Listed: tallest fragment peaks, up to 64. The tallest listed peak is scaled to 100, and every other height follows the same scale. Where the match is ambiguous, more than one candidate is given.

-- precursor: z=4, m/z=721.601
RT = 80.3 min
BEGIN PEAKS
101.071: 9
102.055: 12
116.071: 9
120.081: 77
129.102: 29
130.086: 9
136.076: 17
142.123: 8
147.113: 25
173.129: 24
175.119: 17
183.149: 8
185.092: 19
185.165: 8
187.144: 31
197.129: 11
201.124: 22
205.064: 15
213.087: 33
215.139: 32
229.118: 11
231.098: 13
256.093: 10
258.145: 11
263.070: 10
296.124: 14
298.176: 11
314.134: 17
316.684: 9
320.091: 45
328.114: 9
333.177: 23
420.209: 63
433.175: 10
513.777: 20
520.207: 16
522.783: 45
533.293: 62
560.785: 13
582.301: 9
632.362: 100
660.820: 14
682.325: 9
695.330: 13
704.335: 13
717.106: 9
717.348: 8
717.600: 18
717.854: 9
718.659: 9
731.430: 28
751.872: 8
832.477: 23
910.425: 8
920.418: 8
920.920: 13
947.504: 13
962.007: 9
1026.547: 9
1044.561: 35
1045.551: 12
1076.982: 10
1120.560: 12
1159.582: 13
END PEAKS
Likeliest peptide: LTTEQVEKDFESLGM[+15.9949]DPDTVVLSGEK
Chance of being right: 99%
Mods: oxidation on M15; Molecular formula: C123H199N29O48S; Monoisotopic mass: 2882.3743 Da; Matched intensity: 86%; Cleavages seen: 14 of 25; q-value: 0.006; Neutral mass: 2882.375 Da; Residues the ladder does not order: L1-T2, T3-E11, G14-M15, G24-E25
Labelled peaks:
147.11 → y1
333.18 → y3
420.21 → y4
533.29 → y5
632.36 → y6
316.68 → y6^2
731.43 → y7
832.48 → y8
947.50 → y9
1044.56 → y10
522.78 → y10^2
1159.58 → y11
682.33 → y13^2
215.14 → b2
660.82 → b11^2
704.34 → b12^2
920.42 → b16^2
1076.98 → b19^2
129.10 → y1-H2O
130.09 → y1-NH3
258.15 → y2-H2O
1026.55 → y10-H2O
513.78 → y10-H2O^2
197.13 → b2-H2O
298.18 → b3-H2O
695.33 → b12-H2O^2
751.87 → b13-H2O^2
187.14 → a2
717.35 → prec-NH3^4
173.13 → int(SL-CO)
185.09 → int(DP-CO)
201.12 → int(SL)
205.06 → int(GM[+15.9949])
213.09 → int(DP)
229.12 → int(VE)
231.10 → int(TE)
263.07 → int(M[+15.9949]D)
296.12 → int(PDT-H2O)
314.13 → int(PDT)
320.09 → int(GM[+15.9949]D)
328.11 → int(DPD)
433.18 → int(LGM[+15.9949]D)
101.07 → immonium Q
102.06 → immonium E
120.08 → immonium F
717.60 → prec-NH3^4 iso1
717.85 → prec-NH3^4 iso2
920.92 → b16^2 iso1

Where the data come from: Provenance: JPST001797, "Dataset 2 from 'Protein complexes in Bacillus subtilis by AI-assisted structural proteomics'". Organism(s): Bacillus subtilis subsp. subtilis str. 168. Sample details: strain: 168; material: cell debris (insoluble fraction); treatment: in-cell crosslinking with DSSO; fraction: SCX 5. Proteolytic enzyme: trypsin. Recorded on Q Exactive HF.